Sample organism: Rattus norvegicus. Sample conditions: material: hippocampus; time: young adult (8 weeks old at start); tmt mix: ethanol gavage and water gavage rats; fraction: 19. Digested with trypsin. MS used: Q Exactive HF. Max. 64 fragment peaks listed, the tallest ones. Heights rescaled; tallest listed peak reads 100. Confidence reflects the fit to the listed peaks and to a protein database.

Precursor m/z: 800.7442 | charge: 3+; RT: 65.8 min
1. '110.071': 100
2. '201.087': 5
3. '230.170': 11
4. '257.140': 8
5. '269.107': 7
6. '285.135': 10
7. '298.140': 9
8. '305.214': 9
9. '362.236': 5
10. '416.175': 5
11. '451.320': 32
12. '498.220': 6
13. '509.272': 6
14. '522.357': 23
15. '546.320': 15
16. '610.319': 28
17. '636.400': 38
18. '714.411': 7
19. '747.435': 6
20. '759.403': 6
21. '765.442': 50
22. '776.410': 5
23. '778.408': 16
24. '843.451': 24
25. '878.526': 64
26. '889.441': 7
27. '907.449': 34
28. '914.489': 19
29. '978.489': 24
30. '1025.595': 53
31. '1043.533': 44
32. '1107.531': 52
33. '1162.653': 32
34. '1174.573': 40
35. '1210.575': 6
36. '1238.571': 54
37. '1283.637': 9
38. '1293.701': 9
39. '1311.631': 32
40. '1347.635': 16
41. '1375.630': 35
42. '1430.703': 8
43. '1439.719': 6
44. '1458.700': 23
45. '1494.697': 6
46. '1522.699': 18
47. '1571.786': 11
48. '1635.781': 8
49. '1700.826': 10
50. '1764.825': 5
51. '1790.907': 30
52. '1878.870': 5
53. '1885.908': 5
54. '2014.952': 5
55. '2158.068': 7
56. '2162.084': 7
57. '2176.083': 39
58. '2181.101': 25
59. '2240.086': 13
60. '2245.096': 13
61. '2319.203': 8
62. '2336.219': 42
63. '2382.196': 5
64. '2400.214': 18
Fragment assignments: y1 at 451.320; y2 at 522.357; y3 at 636.400; y4 at 765.442; y5 at 878.526; y6 at 1025.595; y7 at 1162.653; y8 at 1293.701; y13 at 1790.907; b1 at 362.236; b2 at 509.272; b3 at 610.319; b5 at 778.408; b6 at 907.449; b7 at 978.489; b8 at 1107.531; b9 at 1238.571; b10 at 1375.630; b11 at 1522.699; b12 at 1635.781; b13 at 1764.825; b14 at 1878.870; y4-H2O at 747.435; b3-CH4SO at 546.320; b5-CH4SO at 714.411; b6-CH4SO at 843.451; b6-H2O at 889.441; b7-CH4SO at 914.489; b8-CH4SO at 1043.533; b9-CH4SO at 1174.573; b10-CH4SO at 1311.631; b11-CH4SO at 1458.700; b12-CH4SO at 1571.786; b13-CH4SO at 1700.826; b15-CH4SO at 1885.908; a9 at 1210.575; a10 at 1347.635; a11 at 1494.697; prec at 2400.214; internal-AE at 201.087; internal-HF-CO at 257.140; internal-MH at 269.107; internal-HF at 285.135; internal-PAE at 298.140; internal-MHF at 416.175; internal-PAEAE at 498.220; Imm-H at 110.071; whole tag at 305.214
Top hit: [TMTpro]-GM[Oxidation]TPAEAEMHFLENAK[TMTpro]
Estimated confidence: confident
PTMs: a TMTpro tag on the N-terminus, oxidation on M2 and a TMTpro tag on K16; Formula: C92[13C]14H168N22[15N]4O32S2; Calculated monoisotopic mass: 2399.2110 Da; Mass error: -0.1 ppm; Share of listed intensity explained: 84%; Residues the ladder does not order: P4-A5